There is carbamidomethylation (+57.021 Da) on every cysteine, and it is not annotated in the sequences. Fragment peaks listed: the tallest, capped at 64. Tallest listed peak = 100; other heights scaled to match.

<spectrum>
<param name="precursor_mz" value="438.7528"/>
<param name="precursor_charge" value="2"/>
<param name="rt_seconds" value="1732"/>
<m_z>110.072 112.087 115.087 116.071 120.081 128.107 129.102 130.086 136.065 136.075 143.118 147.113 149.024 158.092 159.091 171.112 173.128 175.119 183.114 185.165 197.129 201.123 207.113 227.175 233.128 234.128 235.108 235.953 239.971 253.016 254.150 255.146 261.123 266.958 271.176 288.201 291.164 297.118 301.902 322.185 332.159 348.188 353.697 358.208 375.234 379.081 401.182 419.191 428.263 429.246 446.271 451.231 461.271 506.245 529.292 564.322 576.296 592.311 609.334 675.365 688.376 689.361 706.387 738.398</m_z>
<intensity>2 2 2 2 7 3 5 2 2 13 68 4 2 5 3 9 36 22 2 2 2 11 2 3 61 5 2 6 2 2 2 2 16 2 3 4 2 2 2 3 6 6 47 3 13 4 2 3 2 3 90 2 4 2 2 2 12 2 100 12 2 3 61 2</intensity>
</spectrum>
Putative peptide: GIPYASIR
Estimated probability: 50%
Other contenders: GIPYASLR 50%
Mass alone cannot separate the I and L versions.
Fragment ions under the best match: 112.087 (R-NH3 immonium) | 136.075 (Y immonium) | 143.118 (a2) | 158.092 (y1-NH3) | 171.112 (b2) | 173.128 (internal SI-CO) | 175.119 (y1) | 183.114 (internal SI-H2O) | 201.123 (internal SI) | 207.113 (internal YA-CO) | 233.128 (internal PY-CO) | 235.108 (internal YA) | 261.123 (internal PY) | 271.176 (y2-NH3) | 288.201 (y2) | 332.159 (internal PYA) | 353.697 (y6²⁺) | 358.208 (y3-NH3) | 375.234 (y3) | 419.191 (internal PYAS) | 428.263 (y4-H2O) | 429.246 (y4-NH3) | 446.271 (y4) | 592.311 (y5-NH3) | 609.334 (y5) | 688.376 (y6-H2O) | 689.361 (y6-NH3) | 706.387 (y6)

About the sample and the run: Cleavage enzyme: trypsin. Instrument used: Q Exactive. Fragmentation used: HCD.